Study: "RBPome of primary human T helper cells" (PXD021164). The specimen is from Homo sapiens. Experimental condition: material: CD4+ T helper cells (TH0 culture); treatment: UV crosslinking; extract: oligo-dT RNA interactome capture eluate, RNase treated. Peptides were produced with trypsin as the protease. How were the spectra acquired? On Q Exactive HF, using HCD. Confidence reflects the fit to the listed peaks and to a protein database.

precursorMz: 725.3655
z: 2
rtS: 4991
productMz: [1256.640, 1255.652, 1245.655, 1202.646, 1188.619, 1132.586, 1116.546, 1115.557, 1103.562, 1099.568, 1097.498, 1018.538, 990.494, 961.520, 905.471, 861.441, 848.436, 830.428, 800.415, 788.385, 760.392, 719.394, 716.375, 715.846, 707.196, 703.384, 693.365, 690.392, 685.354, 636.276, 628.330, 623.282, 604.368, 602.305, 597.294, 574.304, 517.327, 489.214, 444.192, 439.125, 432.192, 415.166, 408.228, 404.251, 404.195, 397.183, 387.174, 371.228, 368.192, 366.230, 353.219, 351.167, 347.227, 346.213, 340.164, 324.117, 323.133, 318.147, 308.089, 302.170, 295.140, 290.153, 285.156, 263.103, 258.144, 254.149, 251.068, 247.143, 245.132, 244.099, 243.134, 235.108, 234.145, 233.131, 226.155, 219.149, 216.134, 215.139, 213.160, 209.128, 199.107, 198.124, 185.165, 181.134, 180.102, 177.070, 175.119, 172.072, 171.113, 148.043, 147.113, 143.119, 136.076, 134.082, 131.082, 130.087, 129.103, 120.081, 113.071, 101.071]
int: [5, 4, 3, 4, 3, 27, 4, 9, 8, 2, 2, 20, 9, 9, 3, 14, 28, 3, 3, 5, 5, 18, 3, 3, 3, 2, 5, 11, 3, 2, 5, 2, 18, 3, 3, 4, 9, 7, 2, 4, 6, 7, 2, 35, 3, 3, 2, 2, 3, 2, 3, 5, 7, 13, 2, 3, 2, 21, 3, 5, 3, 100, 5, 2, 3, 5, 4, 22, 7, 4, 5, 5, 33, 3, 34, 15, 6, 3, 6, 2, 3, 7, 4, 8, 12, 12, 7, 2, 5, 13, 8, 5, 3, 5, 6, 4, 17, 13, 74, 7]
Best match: (+57.02)-M(+15.99)LNGLEDSIGLSK (favoured, 80%)
Interpreted peaks: [(147.113, "y1 +K"), (234.145, "y2 +S"), (347.227, "y3 +L"), (404.251, "y4 +G"), (517.327, "y5 +I"), (604.368, "y6 +S"), (719.394, "y7 +D"), (848.436, "y8 +E"), (961.520, "y9 +L"), (1018.538, "y10 +G"), (1132.586, "y11 +N"), (1245.655, "y12 +L"), (318.147, "b2 +(+57.02)-M(+15.99)L"), (432.192, "b3 +N"), (489.214, "b4 +G"), (602.305, "b5 +L"), (129.103, "y1-H2O"), (130.087, "y1-NH3"), (216.134, "y2-H2O"), (830.428, "y8-H2O"), (1115.557, "y11-NH3"), (254.149, "b2-CH4SO"), (368.192, "b3-CH4SO"), (415.166, "b3-NH3"), (177.070, "a1"), (290.153, "a2"), (404.195, "a3"), (574.304, "a5"), (693.365, "parent-CH4SO^2"), (143.119, "GL-CO internal"), (171.113, "GL internal"), (172.072, "NG internal"), (215.139, "LE-CO internal"), (243.134, "LE internal"), (258.144, "SIG internal"), (285.156, "LNG internal"), (371.228, "SIGL internal")]